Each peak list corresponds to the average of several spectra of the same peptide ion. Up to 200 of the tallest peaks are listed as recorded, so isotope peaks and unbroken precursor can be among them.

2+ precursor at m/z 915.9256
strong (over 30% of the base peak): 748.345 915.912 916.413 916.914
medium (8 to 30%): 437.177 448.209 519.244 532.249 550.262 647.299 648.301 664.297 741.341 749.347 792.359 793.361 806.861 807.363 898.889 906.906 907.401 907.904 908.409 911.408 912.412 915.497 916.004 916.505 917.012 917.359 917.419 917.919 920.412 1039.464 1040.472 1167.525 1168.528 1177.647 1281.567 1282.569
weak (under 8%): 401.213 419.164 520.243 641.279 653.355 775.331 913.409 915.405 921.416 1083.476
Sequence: AFMSLNQQYTQADASR
Assignment confidence: 0.99
Theoretical neutral mass: 1829.8366 Da
Bonds covered: 11 of 15
Order not fixed by the main ion series: A1-F2, D13-R16
Assigned peaks:
| m/z | ion |
|---|---|
| 419.164 | b4-H2O |
| 437.177 | b4 |
| 448.209 | y4 |
| 519.244 | y5 |
| 520.243 | y5+i |
| 532.249 | b5-H2O |
| 550.262 | b5 |
| 641.279 | y11²⁺ |
| 647.299 | y6 |
| 648.301 | y6+i |
| 664.297 | b6 |
| 741.341 | y13²⁺ |
| 748.345 | y7 |
| 749.347 | y7+i |
| 775.331 | b7-NH3 |
| 792.359 | b7 |
| 793.361 | b7+i |
| 806.861 | y14²⁺ |
| 807.363 | y14²⁺+i |
| 906.906 | precursor-H2O²⁺ |
| 907.401 | precursor-NH3²⁺ |
| 907.904 | precursor-NH3²⁺+i |
| 908.409 | precursor-NH3²⁺+2i |
| 911.408 | y8 |
| 912.412 | y8+i |
| 913.409 | y8+2i |
| 915.912 | precursor²⁺ |
| 916.413 | precursor²⁺+i |
| 916.914 | precursor²⁺+2i |
| 917.419 | precursor²⁺+3i |
| 920.412 | b8 |
| 921.416 | b8+i |
| 1039.464 | y9 |
| 1040.472 | y9+i |
| 1083.476 | b9 |
| 1167.525 | y10 |
| 1168.528 | y10+i |
| 1281.567 | y11 |
| 1282.569 | y11+i |

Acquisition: The sample originates from Zea mays. Spectra were acquired by CID fragmentation.